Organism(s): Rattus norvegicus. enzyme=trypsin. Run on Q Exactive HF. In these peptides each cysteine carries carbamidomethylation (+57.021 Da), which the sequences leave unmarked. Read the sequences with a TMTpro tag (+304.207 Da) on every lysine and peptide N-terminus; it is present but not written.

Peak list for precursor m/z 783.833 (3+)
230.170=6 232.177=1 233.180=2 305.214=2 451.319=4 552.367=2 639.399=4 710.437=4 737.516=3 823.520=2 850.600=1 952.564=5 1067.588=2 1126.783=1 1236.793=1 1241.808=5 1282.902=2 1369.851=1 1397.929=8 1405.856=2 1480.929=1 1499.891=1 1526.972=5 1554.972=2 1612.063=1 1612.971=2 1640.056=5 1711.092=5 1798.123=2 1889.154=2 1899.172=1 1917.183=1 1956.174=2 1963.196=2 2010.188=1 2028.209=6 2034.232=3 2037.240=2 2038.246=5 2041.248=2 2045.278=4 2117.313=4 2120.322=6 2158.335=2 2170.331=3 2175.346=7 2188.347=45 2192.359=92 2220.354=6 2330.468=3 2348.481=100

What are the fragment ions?
305.214 whole tag, 451.319 y1, 552.367 y2, 639.399 y3, 710.437 y4, 737.516 b1, 823.520 y5, 850.600 b2, 952.564 y6, 1067.588 y7, 1282.902 b3, 1397.929 b4, 1499.891 y8, 1526.972 b5, 1612.063 a6, 1612.971 y9, 1640.056 b6, 1711.092 b7, 1798.123 b8, 1899.172 b9

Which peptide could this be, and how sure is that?
KLKDELASTK - confident